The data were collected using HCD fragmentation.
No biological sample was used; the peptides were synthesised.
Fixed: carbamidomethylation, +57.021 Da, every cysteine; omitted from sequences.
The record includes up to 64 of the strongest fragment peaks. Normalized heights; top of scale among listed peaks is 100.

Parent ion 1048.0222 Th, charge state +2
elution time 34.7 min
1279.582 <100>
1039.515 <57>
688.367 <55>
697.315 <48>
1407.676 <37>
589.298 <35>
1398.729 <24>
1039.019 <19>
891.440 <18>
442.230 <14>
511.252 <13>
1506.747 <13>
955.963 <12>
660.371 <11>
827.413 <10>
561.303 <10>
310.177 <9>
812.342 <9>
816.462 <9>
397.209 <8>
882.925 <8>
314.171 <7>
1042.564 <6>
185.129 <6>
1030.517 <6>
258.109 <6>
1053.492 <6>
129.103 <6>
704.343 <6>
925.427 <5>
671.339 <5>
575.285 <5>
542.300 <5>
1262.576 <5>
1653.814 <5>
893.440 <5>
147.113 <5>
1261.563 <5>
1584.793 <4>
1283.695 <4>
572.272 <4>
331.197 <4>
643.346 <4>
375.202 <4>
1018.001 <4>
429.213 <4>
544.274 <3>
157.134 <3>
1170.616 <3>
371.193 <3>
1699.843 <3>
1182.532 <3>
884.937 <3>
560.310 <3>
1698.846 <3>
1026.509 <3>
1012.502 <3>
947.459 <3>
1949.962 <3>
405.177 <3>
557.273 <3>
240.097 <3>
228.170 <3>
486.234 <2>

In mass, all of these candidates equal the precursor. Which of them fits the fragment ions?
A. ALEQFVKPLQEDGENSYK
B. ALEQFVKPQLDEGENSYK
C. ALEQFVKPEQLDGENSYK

C, peptide ALEQFVKPEQLDGENSYK. Matched b and y ions per candidate: 27 for A, 25 for B and 31 for C.

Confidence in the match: high
Annotated peaks:
m/z 147.113: y(1)
m/z 310.177: y(2)
m/z 397.209: y(3)
m/z 511.252: y(4)
m/z 697.315: y(6)
m/z 812.342: y(7)
m/z 925.427: y(8)
m/z 1053.492: y(9)
m/z 1182.532: y(10)
m/z 1279.582: y(11)
m/z 1407.676: y(12)
m/z 704.343: y(12)(2+)
m/z 1506.747: y(13)
m/z 1653.814: y(14)
m/z 827.413: y(14)(2+)
m/z 891.440: y(15)(2+)
m/z 955.963: y(16)(2+)
m/z 1012.502: y(17)(2+)
m/z 185.129: b(2)
m/z 314.171: b(3)
m/z 442.230: b(4)
m/z 589.298: b(5)
m/z 688.367: b(6)
m/z 816.462: b(7)
m/z 1042.564: b(9)
m/z 1170.616: b(10)
m/z 1283.695: b(11)
m/z 1398.729: b(12)
m/z 1584.793: b(14)
m/z 1698.846: b(15)
m/z 893.440: b(16)(2+)
m/z 129.103: y(1)-18
m/z 1261.563: y(11)-18
m/z 882.925: y(15)-17(2+)
m/z 572.272: b(5)-17
m/z 671.339: b(6)-17
m/z 157.134: a(2)
m/z 561.303: a(5)
m/z 660.371: a(6)
m/z 1039.019: prec-18(2+)
m/z 1039.515: prec-17(2+)
m/z 228.170: internal VK
m/z 240.097: internal EQ-18
m/z 258.109: internal EQ
m/z 371.193: internal LEQ
m/z 375.202: internal QFV
m/z 405.177: internal EQF
m/z 1262.576: y(11)-18 M+1
m/z 1699.843: b(15) M+1